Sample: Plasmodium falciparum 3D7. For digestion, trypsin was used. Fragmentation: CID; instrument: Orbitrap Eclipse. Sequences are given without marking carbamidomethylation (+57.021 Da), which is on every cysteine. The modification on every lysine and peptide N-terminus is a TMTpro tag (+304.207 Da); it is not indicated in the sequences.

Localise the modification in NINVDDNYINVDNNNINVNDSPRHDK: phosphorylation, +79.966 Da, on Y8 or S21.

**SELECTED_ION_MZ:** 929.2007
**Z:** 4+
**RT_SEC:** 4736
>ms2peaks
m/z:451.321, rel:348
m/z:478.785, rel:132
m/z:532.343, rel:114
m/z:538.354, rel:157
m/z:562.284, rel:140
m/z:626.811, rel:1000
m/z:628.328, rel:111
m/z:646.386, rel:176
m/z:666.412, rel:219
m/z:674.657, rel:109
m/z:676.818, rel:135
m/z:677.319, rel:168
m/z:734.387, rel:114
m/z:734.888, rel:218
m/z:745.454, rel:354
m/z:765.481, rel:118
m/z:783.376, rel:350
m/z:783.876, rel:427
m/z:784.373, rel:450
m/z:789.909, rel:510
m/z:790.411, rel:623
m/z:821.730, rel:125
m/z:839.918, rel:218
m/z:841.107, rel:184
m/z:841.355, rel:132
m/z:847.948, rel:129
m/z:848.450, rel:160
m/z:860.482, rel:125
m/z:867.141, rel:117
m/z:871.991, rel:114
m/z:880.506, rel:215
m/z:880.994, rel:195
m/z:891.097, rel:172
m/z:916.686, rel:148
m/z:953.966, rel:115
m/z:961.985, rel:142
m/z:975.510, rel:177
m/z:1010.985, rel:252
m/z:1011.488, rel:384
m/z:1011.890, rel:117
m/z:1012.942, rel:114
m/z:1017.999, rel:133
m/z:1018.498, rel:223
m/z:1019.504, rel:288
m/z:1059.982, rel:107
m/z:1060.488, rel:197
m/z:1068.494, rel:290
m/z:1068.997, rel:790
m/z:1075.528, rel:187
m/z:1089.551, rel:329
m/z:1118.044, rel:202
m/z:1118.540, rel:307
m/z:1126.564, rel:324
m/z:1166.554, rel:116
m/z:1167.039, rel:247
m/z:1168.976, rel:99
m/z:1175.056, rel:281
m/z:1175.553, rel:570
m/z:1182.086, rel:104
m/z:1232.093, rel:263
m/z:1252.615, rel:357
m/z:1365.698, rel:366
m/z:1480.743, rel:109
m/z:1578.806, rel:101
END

ion(s): y10++ at 783.376, b8+ at 1252.615 and b9+ at 1365.698 | fits: S21 | does not fit: Y8. Localized to S21: NINVDDNYINVDNNNINVNDS[+79.9663]PRHDK.

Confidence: confident
Assigned peaks: y17++ isotope at 1175.55 | y10++ 2nd isotope at 784.37 | y10++ isotope at 783.88 | y14++ isotope at 1011.49 | b9+ at 1365.70 | b8+ at 1252.62 | b4+ at 745.45 | y10++ at 783.38 | y1+ at 451.32 | b7+ at 1089.55 | y15++ at 1068.49 | y15-H3PO4++ at 1019.50 | y17++ at 1175.06 | y14++ at 1010.99 | y11++ at 839.92 | y15-NH3++ isotope at 1060.49 | b6+ at 975.51 | b3+ at 646.39 | y8++ isotope at 677.32 | y12-H3PO4++ isotope at 848.45 | y14-H3PO4++ at 961.99 | y6++ at 562.28 | y8++ at 676.82 | y5++ at 478.79 | y12-H3PO4++ at 847.95 | b5+ at 860.48 | y13++ at 953.97 | b2+ at 532.34 | y10-H3PO4++ at 734.39 | y15-NH3++ at 1059.98 | b11+ at 1578.81